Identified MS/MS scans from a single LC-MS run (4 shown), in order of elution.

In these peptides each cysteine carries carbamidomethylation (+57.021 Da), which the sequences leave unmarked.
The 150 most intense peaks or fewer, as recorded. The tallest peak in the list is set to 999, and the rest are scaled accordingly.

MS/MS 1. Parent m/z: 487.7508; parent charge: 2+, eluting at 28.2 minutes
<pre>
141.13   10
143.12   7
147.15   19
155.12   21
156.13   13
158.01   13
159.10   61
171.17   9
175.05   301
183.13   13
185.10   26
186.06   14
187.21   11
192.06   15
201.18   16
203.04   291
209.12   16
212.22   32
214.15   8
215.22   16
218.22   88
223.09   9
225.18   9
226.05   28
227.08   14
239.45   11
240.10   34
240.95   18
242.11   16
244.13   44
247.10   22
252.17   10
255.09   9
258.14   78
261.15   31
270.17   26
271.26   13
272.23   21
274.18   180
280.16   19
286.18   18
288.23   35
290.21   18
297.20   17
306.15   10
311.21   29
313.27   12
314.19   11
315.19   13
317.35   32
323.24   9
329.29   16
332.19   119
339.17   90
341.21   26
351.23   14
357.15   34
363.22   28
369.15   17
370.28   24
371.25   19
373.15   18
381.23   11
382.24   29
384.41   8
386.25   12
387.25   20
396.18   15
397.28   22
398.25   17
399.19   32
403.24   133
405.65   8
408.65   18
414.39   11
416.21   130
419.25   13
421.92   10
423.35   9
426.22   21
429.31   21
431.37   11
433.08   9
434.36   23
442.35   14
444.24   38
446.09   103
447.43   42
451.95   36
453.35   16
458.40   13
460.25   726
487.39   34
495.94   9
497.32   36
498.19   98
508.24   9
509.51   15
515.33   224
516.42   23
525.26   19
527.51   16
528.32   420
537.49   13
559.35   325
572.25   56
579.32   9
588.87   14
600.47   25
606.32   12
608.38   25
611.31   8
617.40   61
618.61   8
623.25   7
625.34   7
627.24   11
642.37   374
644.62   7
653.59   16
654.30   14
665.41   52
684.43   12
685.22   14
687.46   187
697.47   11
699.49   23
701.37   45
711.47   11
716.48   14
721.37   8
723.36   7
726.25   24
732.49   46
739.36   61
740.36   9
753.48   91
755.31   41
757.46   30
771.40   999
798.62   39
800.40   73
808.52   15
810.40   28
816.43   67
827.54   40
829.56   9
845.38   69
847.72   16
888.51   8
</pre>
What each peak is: 159.10 -> b2 | 175.05 -> y1 | 270.17 -> b3-H2O | 274.18 -> y2 | 288.23 -> b3 | 399.19 -> b4-NH3 | 403.24 -> y3 | 416.21 -> b4 | 460.25 -> y4 | 497.32 -> b5-H2O | 498.19 -> b5-NH3 | 515.33 -> b5 | 516.42 -> b5 isotope | 559.35 -> y5 | 572.25 -> b6 | 687.46 -> y6 | 701.37 -> b7 | 800.40 -> b8 | 816.43 -> y7
Likeliest peptide: SAEQVGEVR
Estimated probability: 0.99
Other contenders: none
Calculated monoisotopic mass: 973.4829 Da | Mass error: +4.3 ppm | Bond coverage: 7 of 8 | Observed mass: 973.487 Da

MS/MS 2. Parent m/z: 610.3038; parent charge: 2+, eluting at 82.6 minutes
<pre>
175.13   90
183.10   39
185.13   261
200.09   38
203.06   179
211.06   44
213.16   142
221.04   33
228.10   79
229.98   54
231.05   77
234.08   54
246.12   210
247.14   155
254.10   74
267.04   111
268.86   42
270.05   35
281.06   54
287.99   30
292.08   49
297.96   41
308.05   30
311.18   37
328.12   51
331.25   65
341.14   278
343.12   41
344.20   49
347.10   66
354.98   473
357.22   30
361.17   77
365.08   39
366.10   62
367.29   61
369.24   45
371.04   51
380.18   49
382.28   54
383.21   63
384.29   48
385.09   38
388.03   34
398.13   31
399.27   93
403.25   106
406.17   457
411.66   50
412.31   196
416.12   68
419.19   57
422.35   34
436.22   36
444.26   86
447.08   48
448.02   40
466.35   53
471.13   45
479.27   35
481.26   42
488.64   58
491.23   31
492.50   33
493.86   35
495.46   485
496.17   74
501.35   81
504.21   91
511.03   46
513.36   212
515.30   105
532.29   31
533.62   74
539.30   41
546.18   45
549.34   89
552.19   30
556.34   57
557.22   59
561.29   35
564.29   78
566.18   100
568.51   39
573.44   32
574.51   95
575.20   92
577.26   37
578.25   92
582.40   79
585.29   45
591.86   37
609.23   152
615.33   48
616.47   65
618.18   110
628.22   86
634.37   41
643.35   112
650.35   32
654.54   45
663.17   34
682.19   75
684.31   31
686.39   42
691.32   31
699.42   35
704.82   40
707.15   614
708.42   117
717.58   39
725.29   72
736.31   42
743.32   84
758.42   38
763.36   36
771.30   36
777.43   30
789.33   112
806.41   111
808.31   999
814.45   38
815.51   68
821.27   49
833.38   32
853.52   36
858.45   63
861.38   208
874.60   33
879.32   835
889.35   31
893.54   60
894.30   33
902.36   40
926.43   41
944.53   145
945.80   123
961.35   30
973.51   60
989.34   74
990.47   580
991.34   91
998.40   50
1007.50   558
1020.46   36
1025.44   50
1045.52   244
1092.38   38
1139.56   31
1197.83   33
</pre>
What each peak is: 175.13 -> y1 | 185.13 -> a2 | 213.16 -> b2 | 246.12 -> y2 | 341.14 -> b3 | 406.17 -> y3 | 412.31 -> b4 | 495.46 -> y8-H2O++ or b5-H2O | 504.21 -> y8++ | 513.36 -> b5 | 575.20 -> y4-NH3 | 628.22 -> b6 | 707.15 -> y5 | 808.31 -> y6 | 814.45 -> b7 | 861.38 -> y7-H2O | 879.32 -> y7 | 1007.50 -> y8 | 1045.52 -> b9
Likeliest peptide: VIQATDWCAR
Estimated probability: 0.99
Other contenders: none
Calculated monoisotopic mass: 1218.5815 Da | Mass error: +9.4 ppm | Bond coverage: 8 of 9 | Observed mass: 1218.593 Da

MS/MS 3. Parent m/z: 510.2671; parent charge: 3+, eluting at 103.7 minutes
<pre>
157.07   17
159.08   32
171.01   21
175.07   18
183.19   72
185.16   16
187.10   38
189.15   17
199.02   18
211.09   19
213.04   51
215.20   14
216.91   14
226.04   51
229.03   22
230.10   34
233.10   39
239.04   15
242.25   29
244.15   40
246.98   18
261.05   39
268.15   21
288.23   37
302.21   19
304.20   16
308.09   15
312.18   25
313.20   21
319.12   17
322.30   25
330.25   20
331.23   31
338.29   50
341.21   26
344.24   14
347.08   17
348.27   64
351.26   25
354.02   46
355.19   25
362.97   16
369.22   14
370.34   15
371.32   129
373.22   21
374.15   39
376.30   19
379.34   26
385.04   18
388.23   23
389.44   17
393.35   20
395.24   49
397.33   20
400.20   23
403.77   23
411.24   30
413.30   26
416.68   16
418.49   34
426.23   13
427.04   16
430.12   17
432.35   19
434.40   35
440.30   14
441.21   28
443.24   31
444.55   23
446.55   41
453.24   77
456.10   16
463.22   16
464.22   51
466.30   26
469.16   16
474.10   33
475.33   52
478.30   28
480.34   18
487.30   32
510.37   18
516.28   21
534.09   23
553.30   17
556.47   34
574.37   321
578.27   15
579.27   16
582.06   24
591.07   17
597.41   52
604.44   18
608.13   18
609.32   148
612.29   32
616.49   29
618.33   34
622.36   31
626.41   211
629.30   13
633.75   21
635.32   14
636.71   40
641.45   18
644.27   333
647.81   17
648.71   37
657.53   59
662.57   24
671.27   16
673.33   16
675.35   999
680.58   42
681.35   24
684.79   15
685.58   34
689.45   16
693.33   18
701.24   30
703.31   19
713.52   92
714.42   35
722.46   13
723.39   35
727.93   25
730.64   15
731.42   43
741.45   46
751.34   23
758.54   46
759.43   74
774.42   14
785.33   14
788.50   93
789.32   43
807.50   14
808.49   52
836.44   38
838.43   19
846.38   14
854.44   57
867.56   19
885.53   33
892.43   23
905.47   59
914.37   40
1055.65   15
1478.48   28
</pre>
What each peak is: 159.08 -> imm(W) | 338.29 -> y6++ | 371.32 -> b6++ or b3 | 487.30 -> y4 | 574.37 -> y5 | 626.41 -> b5-H2O | 644.27 -> b5 | 675.35 -> y6 | 713.52 -> a6 | 741.45 -> b6 | 788.50 -> y7 | 789.32 -> y7 isotope | 854.44 -> b7 | 885.53 -> y8
Likeliest peptide: CPISWPITSDKPK
Estimated probability: 0.99
Other contenders: none
Calculated monoisotopic mass: 1527.7756 Da | Mass error: +2.6 ppm | Bond coverage: 5 of 12 | Observed mass: 1527.779 Da

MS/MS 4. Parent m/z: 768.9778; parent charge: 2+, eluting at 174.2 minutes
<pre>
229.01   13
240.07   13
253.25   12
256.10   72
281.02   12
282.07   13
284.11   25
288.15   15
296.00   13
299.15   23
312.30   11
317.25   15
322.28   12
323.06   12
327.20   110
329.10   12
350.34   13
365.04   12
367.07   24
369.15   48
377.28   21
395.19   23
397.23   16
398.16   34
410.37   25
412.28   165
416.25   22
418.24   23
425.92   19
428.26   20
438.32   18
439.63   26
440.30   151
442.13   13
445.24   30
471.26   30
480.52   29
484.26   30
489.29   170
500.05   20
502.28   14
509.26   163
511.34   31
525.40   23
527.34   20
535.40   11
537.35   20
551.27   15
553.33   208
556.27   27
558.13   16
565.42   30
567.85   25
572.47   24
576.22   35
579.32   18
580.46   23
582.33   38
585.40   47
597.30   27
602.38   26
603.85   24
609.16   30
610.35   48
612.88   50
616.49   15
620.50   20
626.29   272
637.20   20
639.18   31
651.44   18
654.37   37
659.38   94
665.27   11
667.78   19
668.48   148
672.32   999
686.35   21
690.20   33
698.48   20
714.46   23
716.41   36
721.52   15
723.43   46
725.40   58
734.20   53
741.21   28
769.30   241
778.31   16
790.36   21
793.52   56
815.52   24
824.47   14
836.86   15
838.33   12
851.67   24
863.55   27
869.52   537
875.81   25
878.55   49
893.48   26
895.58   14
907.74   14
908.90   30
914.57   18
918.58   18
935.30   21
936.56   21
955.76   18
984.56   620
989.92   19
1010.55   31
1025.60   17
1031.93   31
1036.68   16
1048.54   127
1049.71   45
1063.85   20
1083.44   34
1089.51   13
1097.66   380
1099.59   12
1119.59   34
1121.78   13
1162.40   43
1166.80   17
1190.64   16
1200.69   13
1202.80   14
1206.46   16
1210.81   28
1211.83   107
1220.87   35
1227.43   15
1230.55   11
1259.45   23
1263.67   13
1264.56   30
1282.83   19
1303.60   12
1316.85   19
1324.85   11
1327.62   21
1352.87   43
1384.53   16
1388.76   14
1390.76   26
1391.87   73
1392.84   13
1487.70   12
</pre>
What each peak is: 256.10 -> b3 | 327.20 -> b4 | 412.28 -> a5 | 418.24 -> y4 | 440.30 -> b5 | 471.26 -> y5-H2O | 489.29 -> y5 | 525.40 -> a6 | 553.33 -> b6 | 585.40 -> y6-NH3 | 602.38 -> y6 | 659.38 -> y7 | 668.48 -> b7 | 869.52 -> y9 | 878.55 -> b9 | 984.56 -> y10 | 1048.54 -> b11 | 1049.71 -> b11 isotope | 1097.66 -> y11 | 1119.59 -> b12 | 1210.81 -> y12 | 1352.87 -> y14 | 1390.76 -> b15
Likeliest peptide: AIAALLDPIGIATGLK
Estimated probability: 0.99
Other contenders: none
Calculated monoisotopic mass: 1535.9287 Da | Mass error: +8.0 ppm | Bond coverage: 11 of 15 | Observed mass: 1535.941 Da

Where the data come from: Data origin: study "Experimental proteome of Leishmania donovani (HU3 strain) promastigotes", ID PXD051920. Sample species: Leishmania donovani. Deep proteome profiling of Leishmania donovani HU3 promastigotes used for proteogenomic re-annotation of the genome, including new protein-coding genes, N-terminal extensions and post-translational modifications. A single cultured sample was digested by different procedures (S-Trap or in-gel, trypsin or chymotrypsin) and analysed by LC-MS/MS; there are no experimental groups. Proteins were proteolysed with trypsin. The measurements were made on LTQ Orbitrap Velos. Fragments were measured at unit resolution, so match them within 0.5 m/z.